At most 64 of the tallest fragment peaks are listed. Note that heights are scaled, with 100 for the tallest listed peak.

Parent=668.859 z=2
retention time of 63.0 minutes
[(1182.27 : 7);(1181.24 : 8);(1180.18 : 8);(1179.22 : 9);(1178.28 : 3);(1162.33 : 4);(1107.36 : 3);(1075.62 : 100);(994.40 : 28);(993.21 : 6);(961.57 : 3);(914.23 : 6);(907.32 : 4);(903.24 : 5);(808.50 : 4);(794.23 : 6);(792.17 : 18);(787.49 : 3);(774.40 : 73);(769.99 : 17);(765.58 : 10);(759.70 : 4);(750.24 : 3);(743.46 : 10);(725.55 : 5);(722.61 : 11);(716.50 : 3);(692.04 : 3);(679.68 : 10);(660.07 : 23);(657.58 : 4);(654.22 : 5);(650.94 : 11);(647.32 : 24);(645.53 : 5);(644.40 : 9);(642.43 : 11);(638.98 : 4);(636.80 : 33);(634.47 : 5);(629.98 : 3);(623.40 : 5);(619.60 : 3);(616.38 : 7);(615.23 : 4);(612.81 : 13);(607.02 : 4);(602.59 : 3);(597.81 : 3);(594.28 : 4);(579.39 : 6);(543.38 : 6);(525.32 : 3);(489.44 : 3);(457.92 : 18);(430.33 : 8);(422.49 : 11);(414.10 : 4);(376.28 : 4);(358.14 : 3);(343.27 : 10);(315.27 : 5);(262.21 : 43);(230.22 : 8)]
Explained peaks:
m/z 262.21: y2 +SR
m/z 594.28: y5 +C(+57.02)GD
m/z 994.40: y9
m/z 343.27: b1 +(+229.16)-L
m/z 430.33: b2 +S
m/z 543.38: b3 +L
m/z 644.40: b4 +T
m/z 743.46: b5 +V
m/z 1075.62: b8 +C(+57.02)GD
m/z 525.32: b3-H2O
m/z 725.55: b5-H2O
m/z 315.27: a1
m/z 616.38: a4
m/z 660.07: prec-H2O++
m/z 645.53: b4 13C
Best candidate: (+229.16)-LSLTVC(+57.02)GDSR
Reliability: 0.99
Mods: a TMT 6/10/11-plex tag on the N-terminus and carbamidomethylation on C6; Protein: Glypican-2 (GPC2, Q8N158); Position in protein: 408-417; Observed mass: 1335.703 Da

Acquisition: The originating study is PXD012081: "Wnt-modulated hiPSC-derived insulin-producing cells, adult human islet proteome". Species sampled: Homo sapiens. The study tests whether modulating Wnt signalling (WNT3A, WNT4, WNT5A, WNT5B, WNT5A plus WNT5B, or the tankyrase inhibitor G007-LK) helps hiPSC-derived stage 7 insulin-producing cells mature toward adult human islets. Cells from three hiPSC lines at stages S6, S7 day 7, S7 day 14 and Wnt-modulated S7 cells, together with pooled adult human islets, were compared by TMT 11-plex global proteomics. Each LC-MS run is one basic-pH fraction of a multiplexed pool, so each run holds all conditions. The peptides result from digestion with trypsin. Data were collected with CID fragmentation on Orbitrap Fusion. Expect fragment mass errors of up to 0.5 m/z.